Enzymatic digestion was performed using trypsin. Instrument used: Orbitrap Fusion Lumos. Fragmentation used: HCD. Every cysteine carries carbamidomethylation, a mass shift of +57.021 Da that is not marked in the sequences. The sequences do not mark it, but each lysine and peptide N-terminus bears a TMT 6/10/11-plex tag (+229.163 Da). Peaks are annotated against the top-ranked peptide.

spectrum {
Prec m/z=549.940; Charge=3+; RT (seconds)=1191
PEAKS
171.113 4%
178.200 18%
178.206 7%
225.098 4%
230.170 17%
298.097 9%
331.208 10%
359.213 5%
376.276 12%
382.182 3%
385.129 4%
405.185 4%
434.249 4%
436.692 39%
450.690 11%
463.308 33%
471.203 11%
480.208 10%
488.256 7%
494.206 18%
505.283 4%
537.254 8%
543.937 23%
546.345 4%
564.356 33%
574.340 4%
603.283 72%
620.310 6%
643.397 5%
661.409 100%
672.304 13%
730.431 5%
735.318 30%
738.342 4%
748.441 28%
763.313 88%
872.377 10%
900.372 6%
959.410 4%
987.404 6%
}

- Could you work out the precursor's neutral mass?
  1646.798 Da [(m/z − 1.00728) × 3].

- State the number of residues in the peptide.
  It has 10 residues.

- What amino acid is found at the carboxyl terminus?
  Lysine (K)

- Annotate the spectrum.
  {"y1": 376.276, "y2": 463.308, "y3": 564.356, "y4": 661.409, "y4^2": 331.208, "y5": 748.441, "b1": 359.213, "b2": 488.256, "b3": 603.283, "b4": 763.313, "b5": 900.372, "b5^2": 450.690, "b6": 987.404, "b6^2": 494.206, "y3-H2O": 546.345, "y4-H2O": 643.397, "y5-H2O": 730.431, "y6-H2O^2": 434.249, "a4": 735.318, "a5": 872.377, "a6": 959.410, "parent-H2O^3": 543.937, "int(HS)": 225.098, "int(CH)": 298.097, "int(CHS)": 385.129, "cleaved tag": 230.170}

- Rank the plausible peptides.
  EEDCHSPTSK
Confidence: almost certain

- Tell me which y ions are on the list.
  y1, y2, y3, y4 and y5.

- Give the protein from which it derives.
  Eukaryotic translation initiation factor 4B (Eif4b, Q8BGD9), residues 454 to 463.

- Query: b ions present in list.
  b1, b2, b3, b4, b5 and b6.

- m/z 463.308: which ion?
  The signal at m/z 463.308 is annotated y2: the last 2 residues (SK), charge 1+.